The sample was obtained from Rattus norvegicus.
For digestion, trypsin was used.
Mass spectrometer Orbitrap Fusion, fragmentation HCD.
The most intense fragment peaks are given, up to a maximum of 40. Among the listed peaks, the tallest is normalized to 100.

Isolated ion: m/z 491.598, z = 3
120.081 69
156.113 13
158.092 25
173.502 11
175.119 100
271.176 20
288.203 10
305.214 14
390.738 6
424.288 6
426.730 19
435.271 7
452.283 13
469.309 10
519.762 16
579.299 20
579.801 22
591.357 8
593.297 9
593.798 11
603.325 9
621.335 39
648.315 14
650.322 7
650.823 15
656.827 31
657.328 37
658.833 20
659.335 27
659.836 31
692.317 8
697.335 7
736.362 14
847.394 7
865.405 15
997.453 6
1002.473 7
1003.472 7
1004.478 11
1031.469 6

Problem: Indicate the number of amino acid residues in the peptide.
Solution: Its length is 9 residues.

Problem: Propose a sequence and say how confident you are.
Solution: [TMTpro]-FREDEGFLR - 99%

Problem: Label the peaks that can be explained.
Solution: [(120.08, "imm. F"), (158.09, "y1-17"), (175.12, "y1"), (271.18, "y2-17"), (288.20, "y2"), (305.21, "cleaved tag"), (424.29, "a1"), (426.73, "b4^2"), (435.27, "y3"), (452.28, "b1"), (519.76, "b6^2"), (591.36, "b2-17"), (593.30, "b7^2"), (593.80, "b7^2 M+1"), (603.33, "y5-18"), (621.34, "y5"), (736.36, "y6"), (847.39, "y7-18"), (865.41, "y7"), (1004.48, "y8-17")]

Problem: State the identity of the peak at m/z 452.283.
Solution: At m/z 452.283: b1, corresponding to the first residue (F), charge 1+.